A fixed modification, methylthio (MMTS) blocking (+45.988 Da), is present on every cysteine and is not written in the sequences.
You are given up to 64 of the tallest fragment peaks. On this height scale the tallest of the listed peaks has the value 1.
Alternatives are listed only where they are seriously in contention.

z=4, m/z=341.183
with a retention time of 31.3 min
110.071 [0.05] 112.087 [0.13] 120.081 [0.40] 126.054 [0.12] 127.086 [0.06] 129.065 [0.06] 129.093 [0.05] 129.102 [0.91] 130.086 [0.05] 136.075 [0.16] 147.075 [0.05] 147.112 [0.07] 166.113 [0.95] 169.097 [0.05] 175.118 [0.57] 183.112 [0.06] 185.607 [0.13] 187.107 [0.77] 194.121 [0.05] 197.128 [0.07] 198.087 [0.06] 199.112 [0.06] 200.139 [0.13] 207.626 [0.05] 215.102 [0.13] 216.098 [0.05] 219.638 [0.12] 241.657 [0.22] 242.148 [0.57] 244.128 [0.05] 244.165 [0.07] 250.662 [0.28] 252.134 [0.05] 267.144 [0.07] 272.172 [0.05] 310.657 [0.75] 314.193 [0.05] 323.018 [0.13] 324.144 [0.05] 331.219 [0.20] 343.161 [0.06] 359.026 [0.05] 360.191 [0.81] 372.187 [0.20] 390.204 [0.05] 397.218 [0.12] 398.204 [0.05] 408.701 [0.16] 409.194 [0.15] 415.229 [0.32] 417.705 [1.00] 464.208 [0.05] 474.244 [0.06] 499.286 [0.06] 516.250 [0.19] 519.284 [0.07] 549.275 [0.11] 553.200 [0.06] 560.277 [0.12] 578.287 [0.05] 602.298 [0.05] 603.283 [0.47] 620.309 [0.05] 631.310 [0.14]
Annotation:
y1 +R: 175.118
y2 +R: 331.219
y2++: 166.113
y4++ +SD: 267.144
y5 +S: 620.309
y5++: 310.657
y6++ +V: 360.191
y7++ +D: 417.705
y8++ +L: 474.244
b2 +AK: 200.139
b4 +QS: 415.229
b10++: 516.250
y2-NH3: 314.193
y5-H2O: 602.298
y5-NH3: 603.283
y7-H2O++: 408.701
y7-NH3++: 409.194
b2-NH3: 183.112
b4-H2O: 397.218
b4-NH3: 398.204
b4-H2O++: 199.112
internal VS-H2O: 169.097
internal VS: 187.107
internal QS-H2O: 198.087
internal DV: 215.102
internal QS: 216.098
imm R-NH3: 112.087
Leading candidate: AKQSLDVSSDRR, almost certain, 99%
Modifications: none | Chemical formula: C54H96N20O21 | Backbone bonds with an ion: 8 of 11 | Order not fixed by the main ion series: A1-K2, Q3-S4, S9-D10

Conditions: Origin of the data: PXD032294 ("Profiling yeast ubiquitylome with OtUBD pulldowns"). The sample was prepared from Saccharomyces cerevisiae. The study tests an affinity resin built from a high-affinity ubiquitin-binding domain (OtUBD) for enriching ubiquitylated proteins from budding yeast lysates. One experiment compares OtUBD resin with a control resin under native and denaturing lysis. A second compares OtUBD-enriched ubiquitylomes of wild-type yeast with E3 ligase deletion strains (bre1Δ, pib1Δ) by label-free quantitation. Yeast grown in YPD to mid-log phase and lysed by cryogrinding with NEM. Lysate was native or urea-denatured, then pulled down with OtUBD or control resin and eluted with glycine pH 2.5. Proteins were MMTS-alkylated, trypsin-digested and analysed by LC-MS/MS on a Q Exactive. Sample details: material: whole cell lysate, affinity pulldown eluate; medium: YPD; time: mid-exponential phase. Peptides were generated by digestion with trypsin. These spectra were measured on Q Exactive.